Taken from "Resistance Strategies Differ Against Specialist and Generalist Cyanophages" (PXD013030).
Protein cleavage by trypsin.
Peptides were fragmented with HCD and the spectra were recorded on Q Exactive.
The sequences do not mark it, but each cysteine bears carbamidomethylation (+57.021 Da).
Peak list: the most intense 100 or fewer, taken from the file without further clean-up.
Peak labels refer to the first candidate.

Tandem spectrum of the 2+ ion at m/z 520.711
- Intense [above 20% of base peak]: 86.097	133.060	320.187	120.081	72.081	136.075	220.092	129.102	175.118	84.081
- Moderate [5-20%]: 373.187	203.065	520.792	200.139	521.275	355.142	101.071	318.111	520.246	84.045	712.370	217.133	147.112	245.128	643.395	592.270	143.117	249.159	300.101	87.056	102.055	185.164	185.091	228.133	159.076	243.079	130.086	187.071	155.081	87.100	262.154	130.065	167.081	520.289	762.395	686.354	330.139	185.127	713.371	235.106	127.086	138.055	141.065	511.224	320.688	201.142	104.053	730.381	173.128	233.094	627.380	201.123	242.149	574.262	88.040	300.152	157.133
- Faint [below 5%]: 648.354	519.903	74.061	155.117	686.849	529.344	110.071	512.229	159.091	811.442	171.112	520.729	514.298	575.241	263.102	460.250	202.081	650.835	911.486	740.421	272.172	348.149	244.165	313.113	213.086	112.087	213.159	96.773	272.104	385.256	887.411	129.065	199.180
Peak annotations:
133.060  y(1)
220.092  y(2)
348.149  y(3)
592.270  y(5)
318.111  b(3)
202.081  y(2)-H2O
203.065  y(2)-NH3
330.139  y(3)-H2O
574.262  y(5)-H2O
575.241  y(5)-NH3
243.079  b(2)-H2O
300.101  b(3)-H2O
102.055  a(1)
233.094  a(2)
373.187  PFQ internal
84.045  Imm-E-H2O
87.056  Imm-N
101.071  Imm-Q
104.053  Imm-M
120.081  Imm-F
Peptide candidates:
1. EMGMPFQSN, very high
Modifications: none | Calculated monoisotopic mass: 1039.4103 Da | Intensity explained: 25% | Bond coverage: 5 of 8 | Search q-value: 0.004 | Stretches of unproven order: E1-G3, P5-F6